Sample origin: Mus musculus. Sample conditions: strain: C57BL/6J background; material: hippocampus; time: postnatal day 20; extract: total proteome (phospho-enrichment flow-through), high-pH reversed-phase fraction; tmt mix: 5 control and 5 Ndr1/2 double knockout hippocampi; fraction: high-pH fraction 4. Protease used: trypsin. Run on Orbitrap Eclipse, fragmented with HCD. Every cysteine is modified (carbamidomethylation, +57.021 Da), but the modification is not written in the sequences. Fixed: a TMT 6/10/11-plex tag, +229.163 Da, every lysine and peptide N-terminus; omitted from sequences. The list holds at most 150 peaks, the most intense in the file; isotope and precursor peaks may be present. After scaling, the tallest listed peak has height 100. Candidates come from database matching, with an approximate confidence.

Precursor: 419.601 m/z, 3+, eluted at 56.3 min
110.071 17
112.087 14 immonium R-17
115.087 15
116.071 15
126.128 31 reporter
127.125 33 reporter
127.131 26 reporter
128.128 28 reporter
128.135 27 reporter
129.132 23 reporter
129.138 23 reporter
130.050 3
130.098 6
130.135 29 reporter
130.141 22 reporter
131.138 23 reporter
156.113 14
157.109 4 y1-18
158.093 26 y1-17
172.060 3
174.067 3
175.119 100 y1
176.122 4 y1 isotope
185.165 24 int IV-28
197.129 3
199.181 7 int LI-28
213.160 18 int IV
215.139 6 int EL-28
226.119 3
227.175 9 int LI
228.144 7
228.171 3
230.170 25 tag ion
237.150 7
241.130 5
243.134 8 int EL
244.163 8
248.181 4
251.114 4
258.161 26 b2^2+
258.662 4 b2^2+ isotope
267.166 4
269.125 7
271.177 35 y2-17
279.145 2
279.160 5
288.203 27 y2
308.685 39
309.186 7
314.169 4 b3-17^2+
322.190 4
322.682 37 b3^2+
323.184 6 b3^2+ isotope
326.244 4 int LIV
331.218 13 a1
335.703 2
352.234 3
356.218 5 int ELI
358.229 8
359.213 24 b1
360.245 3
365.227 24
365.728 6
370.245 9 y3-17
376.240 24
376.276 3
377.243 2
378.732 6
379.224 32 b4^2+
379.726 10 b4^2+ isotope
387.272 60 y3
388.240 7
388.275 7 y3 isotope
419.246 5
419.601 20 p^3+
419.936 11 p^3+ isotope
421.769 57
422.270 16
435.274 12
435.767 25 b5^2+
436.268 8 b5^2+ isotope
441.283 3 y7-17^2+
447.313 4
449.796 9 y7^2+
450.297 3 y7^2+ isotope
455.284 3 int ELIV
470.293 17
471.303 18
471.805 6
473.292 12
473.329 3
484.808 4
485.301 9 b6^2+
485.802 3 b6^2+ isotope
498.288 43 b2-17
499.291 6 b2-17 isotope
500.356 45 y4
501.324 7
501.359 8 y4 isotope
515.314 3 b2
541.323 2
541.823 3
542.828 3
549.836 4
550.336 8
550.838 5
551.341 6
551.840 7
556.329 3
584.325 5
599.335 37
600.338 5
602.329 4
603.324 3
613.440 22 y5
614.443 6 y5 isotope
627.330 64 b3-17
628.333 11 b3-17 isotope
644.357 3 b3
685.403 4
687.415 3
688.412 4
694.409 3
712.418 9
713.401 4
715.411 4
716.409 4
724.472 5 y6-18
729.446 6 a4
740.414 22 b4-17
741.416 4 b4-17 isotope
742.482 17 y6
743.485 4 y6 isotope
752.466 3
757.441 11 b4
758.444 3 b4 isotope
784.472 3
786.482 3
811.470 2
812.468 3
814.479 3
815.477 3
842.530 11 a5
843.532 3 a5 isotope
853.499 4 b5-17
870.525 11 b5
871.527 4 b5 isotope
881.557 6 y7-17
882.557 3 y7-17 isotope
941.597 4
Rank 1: ERELIVLR
Confidence in the match: 99%
Modifications: only the fixed ones
Share of listed intensity explained: 68%
Cleavages seen: 7 of 7
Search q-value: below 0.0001
Protein match: Ankyrin-3 (Ank3, G5E8K5)
Residues whose order the peaks leave open: none